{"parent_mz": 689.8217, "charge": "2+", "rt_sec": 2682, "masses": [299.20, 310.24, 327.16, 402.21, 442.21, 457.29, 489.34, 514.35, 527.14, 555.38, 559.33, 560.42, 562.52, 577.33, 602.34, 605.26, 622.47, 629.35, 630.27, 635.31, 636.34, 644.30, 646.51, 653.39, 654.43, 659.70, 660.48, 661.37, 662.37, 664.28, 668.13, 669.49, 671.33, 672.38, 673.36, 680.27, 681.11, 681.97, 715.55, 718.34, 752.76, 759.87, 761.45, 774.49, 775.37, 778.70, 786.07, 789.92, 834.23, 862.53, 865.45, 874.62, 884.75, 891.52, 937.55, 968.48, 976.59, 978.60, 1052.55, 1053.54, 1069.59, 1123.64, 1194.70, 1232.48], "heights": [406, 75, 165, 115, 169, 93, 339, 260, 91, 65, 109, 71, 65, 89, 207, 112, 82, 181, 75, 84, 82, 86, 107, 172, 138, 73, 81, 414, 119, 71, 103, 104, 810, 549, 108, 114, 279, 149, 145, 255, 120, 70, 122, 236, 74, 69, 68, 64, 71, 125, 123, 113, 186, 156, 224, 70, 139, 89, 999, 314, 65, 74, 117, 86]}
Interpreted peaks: 310.24 y2, 457.29 y3, 514.35 y4, 661.37 y5, 774.49 y6, 937.55 y7, 1052.55 y8, 327.16 b2, 442.21 b3, 605.26 b4, 718.34 b5, 865.45 b6, 1069.59 b8, 1232.48 b9, 299.20 a2, 577.33 a4, 681.11 prec-H2O++, 662.37 y5 iso1, 775.37 y6 iso1, 1053.54 y8 iso1
Assignment: YYDYIFGFYK
Estimated confidence: firm
Runners-up: n/a
Modified residues: none; Elemental formula: C72H87N11O17; Monoisotopic mass: 1377.6281 Da; Cleavages seen: 8 of 9; Neutral mass: 1377.629 Da

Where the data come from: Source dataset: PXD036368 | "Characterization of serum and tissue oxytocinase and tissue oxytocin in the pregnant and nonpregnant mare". Sample source (organism): Equus caballus. The peptides come from proteins digested with trypsin. Measured on Orbitrap Fusion. The fragment scans are low resolution (about ±0.5 m/z).